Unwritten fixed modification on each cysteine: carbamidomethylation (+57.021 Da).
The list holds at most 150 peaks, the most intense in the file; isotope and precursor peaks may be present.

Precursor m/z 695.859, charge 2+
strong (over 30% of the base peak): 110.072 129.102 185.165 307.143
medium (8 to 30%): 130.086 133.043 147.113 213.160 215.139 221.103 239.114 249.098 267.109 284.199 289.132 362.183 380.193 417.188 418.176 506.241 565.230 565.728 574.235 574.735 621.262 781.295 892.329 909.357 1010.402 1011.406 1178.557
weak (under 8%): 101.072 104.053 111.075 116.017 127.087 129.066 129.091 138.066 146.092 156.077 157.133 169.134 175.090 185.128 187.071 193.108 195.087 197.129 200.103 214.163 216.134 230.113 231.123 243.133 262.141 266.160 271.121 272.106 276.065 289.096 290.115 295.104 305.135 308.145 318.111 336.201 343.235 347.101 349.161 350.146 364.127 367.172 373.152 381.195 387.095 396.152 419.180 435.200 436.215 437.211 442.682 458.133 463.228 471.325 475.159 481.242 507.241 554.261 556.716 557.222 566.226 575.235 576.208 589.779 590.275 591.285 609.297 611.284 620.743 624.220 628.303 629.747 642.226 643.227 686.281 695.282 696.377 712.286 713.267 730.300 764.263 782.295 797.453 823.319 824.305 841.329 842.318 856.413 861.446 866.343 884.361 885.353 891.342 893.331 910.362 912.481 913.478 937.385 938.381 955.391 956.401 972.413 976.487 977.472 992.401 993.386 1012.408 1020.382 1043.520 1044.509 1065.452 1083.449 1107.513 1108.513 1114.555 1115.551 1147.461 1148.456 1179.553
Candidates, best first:
- VLAMDENM[Oxidation]KPVK (0.99)
Theoretical neutral mass: 1389.6996 Da | Share of listed intensity explained: 22% | Bonds covered: 7 of 11 | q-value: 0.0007 | Taxon: Dreissena polymorpha | Neutral mass: 1389.703 Da | Order not fixed by the main ion series: V1-L2, E6-M8, P10-V11
Annotation: 147.113 y1+; 343.235 y3+; 471.325 y4+; 861.446 y7+; 976.487 y8+; 1107.513 y9+; 554.261 y9++; 1178.557 y10+; 589.779 y10++; 213.160 b2+; 284.199 b3+; 129.102 y1-H2O+; 130.086 y1-NH3+; 797.453 y7-CH4SO+; 912.481 y8-CH4SO+; 1043.520 y9-CH4SO+; 1114.555 y10-CH4SO+; 185.165 a2+; 104.053 Imm-M; 214.163 b2+ iso1; 590.275 y10++ iso1; 913.478 y8-CH4SO+ iso1; 1108.513 y9+ iso1; 1115.551 y10-CH4SO+ iso1; 1179.553 y10+ iso1

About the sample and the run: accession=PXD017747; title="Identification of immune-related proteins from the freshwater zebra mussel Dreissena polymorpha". The sample was obtained from Dreissena polymorpha. Enzyme: trypsin. Instrument used: Q Exactive HF.